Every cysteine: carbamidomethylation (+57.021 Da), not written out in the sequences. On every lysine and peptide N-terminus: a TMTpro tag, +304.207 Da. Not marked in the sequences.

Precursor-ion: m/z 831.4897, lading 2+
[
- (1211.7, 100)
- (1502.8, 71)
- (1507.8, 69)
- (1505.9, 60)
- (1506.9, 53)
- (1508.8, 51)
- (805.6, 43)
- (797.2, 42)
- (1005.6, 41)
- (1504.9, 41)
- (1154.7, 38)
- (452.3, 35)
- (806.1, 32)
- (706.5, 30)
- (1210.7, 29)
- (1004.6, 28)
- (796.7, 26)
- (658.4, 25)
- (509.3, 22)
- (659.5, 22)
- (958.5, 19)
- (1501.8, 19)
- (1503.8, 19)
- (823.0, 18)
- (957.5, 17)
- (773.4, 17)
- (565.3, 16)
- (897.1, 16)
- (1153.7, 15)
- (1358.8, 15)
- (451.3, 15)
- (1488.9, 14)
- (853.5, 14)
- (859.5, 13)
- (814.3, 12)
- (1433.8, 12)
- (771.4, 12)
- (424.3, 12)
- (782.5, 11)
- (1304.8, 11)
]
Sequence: FGPVVAEWLLAR
ID confidence: fairly high, 90%
PTMs: only the fixed ones
Elemental formula: C74[13C]7H125N17[15N]2O18
Calculated mass: 1660.9626 Da
Backbone bonds with an ion: 4 of 11
From protein: Reductase (KY5_2536c, A0A291Q7Z5)
Protein's organism: Streptomyces formicae
Measured neutral mass: 1660.965 Da
Order taken from the database: P3-V4, V5-E7, W8-R12
Ion assignments:
[
- (1211.7, 100) "none"
- (1502.8, 71) "none"
- (1507.8, 69) "none"
- (1505.9, 60) "none"
- (1506.9, 53) "none"
- (1508.8, 51) "none"
- (805.6, 43) "none"
- (797.2, 42) "none"
- (1005.6, 41) "none"
- (1504.9, 41) "none"
- (1154.7, 38) "none"
- (452.3, 35) "b1"
- (806.1, 32) "none"
- (706.5, 30) "none"
- (1210.7, 29) "y11"
- (1004.6, 28) "b7"
- (796.7, 26) "none"
- (658.4, 25) "y5"
- (509.3, 22) "b2"
- (659.5, 22) "none"
- (958.5, 19) "none"
- (1501.8, 19) "none"
- (1503.8, 19) "none"
- (823.0, 18) "none"
- (957.5, 17) "y8"
- (773.4, 17) "none"
- (565.3, 16) "none"
- (897.1, 16) "none"
- (1153.7, 15) "y10"
- (1358.8, 15) "none"
- (451.3, 15) "none"
- (1488.9, 14) "none"
- (853.5, 14) "none"
- (859.5, 13) "none"
- (814.3, 12) "none"
- (1433.8, 12) "none"
- (771.4, 12) "none"
- (424.3, 12) "a1"
- (782.5, 11) "none"
- (1304.8, 11) "none"
]

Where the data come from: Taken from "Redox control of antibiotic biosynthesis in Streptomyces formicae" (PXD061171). Sample from Streptomyces formicae. The sample: material: whole-cell biomass; medium: SFM agar; time: 5 days growth. Enzymatic digestion was performed using trypsin. Instrument used: Orbitrap Eclipse. Fragmentation used: CID. Expect fragment mass errors of up to 0.5 m/z.